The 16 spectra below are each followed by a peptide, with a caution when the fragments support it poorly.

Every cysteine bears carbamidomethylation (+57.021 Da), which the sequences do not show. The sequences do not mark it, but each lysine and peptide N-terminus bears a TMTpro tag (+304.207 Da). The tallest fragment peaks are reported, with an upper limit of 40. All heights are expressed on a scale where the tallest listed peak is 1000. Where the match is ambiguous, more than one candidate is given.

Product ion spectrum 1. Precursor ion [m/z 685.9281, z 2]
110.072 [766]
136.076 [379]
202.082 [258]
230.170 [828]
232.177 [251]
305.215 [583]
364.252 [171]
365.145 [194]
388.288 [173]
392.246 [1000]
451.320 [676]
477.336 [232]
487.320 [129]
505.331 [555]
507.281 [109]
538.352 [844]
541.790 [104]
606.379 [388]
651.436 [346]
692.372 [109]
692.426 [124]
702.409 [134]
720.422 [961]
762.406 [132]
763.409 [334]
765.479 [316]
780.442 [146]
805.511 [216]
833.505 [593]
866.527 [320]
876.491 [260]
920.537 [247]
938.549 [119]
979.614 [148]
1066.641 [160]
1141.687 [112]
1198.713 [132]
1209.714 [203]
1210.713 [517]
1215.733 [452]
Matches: {"SLTNLSK": "95%"}
Calculated mass: 1369.8426 Da
Intensity explained: 58%
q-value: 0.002
Observed mass: 1369.842 Da
Peaks accounted for: 392.25 -> b1 | 720.42 -> b4 | 538.35 -> y2 | 451.32 -> y1 | 833.51 -> b5 | 305.22 -> cleaved tag | 505.33 -> b2 | 606.38 -> b3 | 651.44 -> y3 | 866.53 -> y5 | 765.48 -> y4 | 920.54 -> b6 | 477.34 -> a2 | 805.51 -> a5 | 364.25 -> a1 | 979.61 -> y6 | 702.41 -> b4-H2O | 487.32 -> b2-H2O | 692.43 -> a4

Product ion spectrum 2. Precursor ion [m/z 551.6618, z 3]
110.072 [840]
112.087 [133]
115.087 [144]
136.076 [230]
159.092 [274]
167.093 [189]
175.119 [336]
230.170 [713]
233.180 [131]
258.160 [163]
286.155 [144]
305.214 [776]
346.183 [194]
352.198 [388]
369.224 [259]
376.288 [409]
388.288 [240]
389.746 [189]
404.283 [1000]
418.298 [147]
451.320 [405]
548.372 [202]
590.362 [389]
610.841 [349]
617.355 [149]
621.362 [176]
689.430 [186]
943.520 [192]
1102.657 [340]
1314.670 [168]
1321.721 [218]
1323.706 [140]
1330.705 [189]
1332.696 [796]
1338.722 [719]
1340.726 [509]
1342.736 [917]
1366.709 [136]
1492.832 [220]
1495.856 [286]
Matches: {"VWVADRGNK": "80%", "other": "20%"}
Observed mass: 1651.964 Da
Peaks accounted for: 404.28 -> b1 | 305.21 -> cleaved tag | 376.29 -> a1 | 451.32 -> y1 | 590.36 -> b2 | 159.09 -> Imm-W | 389.75 -> y4^2 | 689.43 -> b3 | 112.09 -> Imm-R-NH3

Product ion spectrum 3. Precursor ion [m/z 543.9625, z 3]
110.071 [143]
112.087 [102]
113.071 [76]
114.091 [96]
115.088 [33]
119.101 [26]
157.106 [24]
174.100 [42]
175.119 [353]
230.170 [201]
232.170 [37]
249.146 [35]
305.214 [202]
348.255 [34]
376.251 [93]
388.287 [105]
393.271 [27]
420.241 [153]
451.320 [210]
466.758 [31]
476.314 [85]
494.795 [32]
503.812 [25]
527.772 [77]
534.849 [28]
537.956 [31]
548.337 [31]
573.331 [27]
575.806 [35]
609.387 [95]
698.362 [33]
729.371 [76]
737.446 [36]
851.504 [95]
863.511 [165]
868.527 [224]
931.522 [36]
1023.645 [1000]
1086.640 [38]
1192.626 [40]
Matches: no reliable match
Observed mass: 1628.866 Da

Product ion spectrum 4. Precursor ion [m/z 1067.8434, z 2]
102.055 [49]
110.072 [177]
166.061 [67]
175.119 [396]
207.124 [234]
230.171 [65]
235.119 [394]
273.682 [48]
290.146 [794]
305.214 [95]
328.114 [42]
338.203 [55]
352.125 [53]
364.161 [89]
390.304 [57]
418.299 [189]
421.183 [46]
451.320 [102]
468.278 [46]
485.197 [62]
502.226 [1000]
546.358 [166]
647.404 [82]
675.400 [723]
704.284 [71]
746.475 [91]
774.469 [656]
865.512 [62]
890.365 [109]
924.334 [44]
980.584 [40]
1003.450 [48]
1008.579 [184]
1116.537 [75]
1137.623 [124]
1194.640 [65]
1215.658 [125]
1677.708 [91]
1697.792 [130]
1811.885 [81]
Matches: unassigned
Observed mass: 2133.672 Da

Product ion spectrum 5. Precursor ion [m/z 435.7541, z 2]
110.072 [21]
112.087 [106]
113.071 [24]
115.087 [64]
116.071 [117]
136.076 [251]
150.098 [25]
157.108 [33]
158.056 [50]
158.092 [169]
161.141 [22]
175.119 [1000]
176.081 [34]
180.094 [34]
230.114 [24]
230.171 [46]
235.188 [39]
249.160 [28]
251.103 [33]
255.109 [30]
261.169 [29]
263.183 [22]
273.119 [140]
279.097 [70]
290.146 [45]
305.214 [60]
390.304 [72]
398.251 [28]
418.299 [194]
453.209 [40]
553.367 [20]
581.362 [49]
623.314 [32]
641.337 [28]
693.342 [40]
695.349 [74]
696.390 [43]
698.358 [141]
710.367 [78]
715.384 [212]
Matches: unknown
Observed mass: 869.494 Da

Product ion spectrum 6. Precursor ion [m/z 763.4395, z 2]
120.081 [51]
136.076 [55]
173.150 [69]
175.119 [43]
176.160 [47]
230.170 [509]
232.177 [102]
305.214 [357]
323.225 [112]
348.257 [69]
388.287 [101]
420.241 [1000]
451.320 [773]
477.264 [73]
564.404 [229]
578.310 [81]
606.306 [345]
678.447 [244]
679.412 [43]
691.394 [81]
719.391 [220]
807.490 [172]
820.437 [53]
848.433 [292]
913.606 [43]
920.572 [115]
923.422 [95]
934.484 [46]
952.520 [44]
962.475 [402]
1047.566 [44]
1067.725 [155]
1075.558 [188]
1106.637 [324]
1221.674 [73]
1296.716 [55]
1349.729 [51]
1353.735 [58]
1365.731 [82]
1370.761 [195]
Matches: none found
Observed mass: 1524.864 Da

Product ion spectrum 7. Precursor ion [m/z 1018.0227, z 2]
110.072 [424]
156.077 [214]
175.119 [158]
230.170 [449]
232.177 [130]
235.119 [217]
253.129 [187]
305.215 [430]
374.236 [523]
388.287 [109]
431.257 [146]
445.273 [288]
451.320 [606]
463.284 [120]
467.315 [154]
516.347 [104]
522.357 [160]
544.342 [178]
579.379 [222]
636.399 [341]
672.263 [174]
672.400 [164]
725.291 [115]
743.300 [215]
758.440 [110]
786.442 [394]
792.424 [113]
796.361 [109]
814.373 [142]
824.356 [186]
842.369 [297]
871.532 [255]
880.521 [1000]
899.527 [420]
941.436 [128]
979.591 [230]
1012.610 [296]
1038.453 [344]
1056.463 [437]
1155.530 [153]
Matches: not identified
Observed mass: 2034.031 Da

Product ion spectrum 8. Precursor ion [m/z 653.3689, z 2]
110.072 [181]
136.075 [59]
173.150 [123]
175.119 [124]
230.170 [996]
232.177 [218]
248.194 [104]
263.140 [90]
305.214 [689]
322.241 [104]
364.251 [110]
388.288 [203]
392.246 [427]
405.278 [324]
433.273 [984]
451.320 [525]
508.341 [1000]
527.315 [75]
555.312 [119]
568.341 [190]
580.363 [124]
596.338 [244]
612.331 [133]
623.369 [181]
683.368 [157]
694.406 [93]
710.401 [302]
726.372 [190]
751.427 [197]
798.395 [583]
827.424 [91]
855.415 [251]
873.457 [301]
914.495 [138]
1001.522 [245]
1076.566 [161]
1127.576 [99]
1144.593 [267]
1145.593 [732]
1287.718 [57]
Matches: unassigned
Observed mass: 1304.723 Da

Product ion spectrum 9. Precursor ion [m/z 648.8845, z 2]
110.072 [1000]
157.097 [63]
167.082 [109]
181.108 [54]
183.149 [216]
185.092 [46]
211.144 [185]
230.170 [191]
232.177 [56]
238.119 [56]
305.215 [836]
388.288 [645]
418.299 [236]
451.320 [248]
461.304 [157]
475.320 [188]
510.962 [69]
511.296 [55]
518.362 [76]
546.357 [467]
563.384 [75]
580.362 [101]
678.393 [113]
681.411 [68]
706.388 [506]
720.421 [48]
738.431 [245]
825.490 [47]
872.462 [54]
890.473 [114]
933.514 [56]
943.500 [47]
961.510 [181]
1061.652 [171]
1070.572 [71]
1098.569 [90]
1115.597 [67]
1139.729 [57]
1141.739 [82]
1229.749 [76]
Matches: not identified
Observed mass: 1295.754 Da

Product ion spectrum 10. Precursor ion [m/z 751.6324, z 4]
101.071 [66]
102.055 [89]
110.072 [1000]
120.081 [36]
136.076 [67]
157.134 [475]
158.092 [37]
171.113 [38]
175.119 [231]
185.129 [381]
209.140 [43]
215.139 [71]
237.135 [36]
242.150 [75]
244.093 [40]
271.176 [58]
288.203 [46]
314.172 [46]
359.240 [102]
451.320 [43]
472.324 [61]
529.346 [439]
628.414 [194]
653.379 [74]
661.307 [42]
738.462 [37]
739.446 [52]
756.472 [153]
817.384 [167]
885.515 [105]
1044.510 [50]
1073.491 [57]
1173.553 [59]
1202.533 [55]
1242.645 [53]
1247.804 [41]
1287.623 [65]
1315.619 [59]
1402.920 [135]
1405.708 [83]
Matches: no peptide assigned
Observed mass: 3002.500 Da

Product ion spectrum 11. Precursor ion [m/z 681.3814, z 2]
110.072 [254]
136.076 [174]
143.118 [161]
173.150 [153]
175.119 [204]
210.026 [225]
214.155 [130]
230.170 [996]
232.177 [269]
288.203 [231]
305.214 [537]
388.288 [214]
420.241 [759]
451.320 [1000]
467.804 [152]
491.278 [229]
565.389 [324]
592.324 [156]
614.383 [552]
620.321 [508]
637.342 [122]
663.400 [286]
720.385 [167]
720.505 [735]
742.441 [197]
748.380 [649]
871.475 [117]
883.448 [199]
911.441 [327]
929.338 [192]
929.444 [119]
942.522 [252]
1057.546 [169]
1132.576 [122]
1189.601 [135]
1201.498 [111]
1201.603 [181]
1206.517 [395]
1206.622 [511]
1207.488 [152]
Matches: no confident match
Observed mass: 1360.748 Da

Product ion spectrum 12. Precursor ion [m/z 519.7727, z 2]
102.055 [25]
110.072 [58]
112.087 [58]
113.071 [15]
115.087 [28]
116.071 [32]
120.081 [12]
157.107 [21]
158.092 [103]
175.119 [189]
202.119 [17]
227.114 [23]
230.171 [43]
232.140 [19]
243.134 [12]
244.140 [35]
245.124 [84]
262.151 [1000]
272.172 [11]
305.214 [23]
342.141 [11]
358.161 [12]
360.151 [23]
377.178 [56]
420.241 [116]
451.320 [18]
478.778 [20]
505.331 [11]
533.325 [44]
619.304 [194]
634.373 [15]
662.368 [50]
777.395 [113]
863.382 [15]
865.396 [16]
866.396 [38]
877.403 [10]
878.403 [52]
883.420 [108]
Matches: not identified
Observed mass: 1037.531 Da

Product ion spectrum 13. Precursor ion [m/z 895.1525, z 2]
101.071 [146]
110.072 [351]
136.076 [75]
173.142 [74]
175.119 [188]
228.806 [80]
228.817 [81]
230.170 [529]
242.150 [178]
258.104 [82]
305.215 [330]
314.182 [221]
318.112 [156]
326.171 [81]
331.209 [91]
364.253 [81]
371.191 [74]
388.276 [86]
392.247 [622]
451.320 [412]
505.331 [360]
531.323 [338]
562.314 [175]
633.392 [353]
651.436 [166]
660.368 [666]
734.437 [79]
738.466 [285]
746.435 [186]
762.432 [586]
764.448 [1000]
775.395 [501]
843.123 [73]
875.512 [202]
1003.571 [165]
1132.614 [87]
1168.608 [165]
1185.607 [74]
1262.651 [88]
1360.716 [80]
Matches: not identified
Observed mass: 1788.290 Da

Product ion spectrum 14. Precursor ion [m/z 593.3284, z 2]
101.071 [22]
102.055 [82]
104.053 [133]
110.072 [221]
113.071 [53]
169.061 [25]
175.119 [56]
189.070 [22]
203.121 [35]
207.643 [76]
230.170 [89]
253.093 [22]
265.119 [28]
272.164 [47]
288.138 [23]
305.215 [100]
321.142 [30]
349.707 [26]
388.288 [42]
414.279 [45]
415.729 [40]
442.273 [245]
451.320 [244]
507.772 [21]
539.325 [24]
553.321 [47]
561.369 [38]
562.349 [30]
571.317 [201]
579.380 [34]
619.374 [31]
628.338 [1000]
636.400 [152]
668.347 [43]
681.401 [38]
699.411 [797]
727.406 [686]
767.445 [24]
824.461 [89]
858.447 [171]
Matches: no reliable match
Observed mass: 1184.642 Da

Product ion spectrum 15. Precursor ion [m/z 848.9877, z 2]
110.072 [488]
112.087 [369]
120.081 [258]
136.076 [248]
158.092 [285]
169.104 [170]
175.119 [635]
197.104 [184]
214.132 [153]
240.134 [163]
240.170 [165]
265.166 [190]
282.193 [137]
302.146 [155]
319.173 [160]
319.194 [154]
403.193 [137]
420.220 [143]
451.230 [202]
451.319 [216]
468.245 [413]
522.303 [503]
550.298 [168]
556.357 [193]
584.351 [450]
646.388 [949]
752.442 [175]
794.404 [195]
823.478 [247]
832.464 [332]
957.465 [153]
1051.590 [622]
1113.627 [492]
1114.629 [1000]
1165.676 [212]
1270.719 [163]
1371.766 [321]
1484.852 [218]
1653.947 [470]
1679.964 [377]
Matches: unknown
Observed mass: 1695.961 Da

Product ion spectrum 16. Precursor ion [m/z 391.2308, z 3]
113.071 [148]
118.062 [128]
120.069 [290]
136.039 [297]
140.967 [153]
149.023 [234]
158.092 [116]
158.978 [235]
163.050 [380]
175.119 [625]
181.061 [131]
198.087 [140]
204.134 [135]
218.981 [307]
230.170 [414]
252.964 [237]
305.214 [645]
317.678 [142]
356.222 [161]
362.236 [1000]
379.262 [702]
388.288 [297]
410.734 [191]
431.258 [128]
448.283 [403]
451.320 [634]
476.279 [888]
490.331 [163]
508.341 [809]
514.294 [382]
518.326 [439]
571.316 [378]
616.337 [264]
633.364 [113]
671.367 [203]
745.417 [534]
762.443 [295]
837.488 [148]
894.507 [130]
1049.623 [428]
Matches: unknown
Observed mass: 1170.671 Da

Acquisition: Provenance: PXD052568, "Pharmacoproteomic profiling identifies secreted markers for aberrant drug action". Taxonomy: Homo sapiens. Digestion of the proteins employed trypsin.